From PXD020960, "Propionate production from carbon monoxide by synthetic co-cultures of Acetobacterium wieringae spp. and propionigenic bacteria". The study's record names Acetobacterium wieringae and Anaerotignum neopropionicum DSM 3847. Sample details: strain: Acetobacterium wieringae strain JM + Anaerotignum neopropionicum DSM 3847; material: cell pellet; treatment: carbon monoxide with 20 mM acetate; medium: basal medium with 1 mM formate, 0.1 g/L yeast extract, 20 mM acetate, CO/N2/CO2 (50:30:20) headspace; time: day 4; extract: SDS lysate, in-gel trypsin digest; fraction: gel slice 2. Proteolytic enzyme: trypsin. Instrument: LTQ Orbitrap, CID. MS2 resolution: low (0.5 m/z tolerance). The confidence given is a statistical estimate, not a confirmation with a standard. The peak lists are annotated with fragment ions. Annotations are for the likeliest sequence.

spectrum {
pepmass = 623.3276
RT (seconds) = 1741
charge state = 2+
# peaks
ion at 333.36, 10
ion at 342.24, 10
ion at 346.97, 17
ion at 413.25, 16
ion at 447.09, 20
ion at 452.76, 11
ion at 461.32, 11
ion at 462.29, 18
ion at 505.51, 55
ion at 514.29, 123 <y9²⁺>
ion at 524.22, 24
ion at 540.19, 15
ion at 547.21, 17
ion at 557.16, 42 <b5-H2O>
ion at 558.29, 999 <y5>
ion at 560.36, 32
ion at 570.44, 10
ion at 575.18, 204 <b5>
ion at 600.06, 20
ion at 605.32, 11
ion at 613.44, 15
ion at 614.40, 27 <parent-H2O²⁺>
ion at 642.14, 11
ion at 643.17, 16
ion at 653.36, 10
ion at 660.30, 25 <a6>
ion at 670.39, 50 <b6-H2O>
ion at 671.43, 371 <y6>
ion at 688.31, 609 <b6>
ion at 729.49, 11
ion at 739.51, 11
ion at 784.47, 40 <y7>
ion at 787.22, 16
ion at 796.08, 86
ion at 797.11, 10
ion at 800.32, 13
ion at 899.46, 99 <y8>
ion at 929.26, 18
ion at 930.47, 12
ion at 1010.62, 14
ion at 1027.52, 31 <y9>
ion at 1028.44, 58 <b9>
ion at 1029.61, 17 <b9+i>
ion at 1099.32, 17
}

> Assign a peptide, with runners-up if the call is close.
AFQDLIPQDAK
Est. probability: 0.99
Alternative assignments: none

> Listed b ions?
b5, b6 and b9.

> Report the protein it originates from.
Ion-translocating oxidoreductase complex subunit C (rsxC, A0ABY6HF25, Acetobacterium wieringae), residues 77 to 87; it is shared, with other genes numbering 1.

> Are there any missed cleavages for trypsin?
None.

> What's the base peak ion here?
Ion y5 is the peak at m/z 558.29: the last 5 residues (PQDAK), charge 1+.